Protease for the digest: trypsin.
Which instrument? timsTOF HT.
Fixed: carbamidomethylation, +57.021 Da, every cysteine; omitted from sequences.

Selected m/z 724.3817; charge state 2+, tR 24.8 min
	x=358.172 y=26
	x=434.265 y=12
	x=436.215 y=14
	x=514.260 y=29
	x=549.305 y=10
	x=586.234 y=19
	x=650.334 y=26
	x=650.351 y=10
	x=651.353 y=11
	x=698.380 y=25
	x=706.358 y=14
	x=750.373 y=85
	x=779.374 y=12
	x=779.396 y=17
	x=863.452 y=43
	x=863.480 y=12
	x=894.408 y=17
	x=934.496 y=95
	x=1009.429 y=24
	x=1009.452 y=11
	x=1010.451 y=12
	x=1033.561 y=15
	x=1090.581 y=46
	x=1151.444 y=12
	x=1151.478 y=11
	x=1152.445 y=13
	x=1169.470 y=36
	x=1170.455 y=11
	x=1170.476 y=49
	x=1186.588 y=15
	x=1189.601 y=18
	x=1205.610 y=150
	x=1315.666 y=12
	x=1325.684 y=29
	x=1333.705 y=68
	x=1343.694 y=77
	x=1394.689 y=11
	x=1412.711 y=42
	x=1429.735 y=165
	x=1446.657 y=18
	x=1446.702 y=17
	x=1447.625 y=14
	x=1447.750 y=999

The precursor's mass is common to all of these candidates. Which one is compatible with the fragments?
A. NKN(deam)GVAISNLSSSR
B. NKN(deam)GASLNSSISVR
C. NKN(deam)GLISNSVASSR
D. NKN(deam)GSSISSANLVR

The answer is A, NKN(deam)GVAISNLSSSR. The number of matched b and y ions is 13 for A, 5 for B, 6 for C and 5 for D.

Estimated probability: 0.99
Explained peaks: 436.22 y4 | 549.31 y5 | 750.37 y7 | 863.45 y8 | 934.50 y9 | 1033.56 y10 | 1090.58 y11 | 1205.61 y12 | 1333.71 y13 | 358.17 b3 | 514.26 b5 | 698.38 b7 | 1186.59 b12 | 1447.75 precursor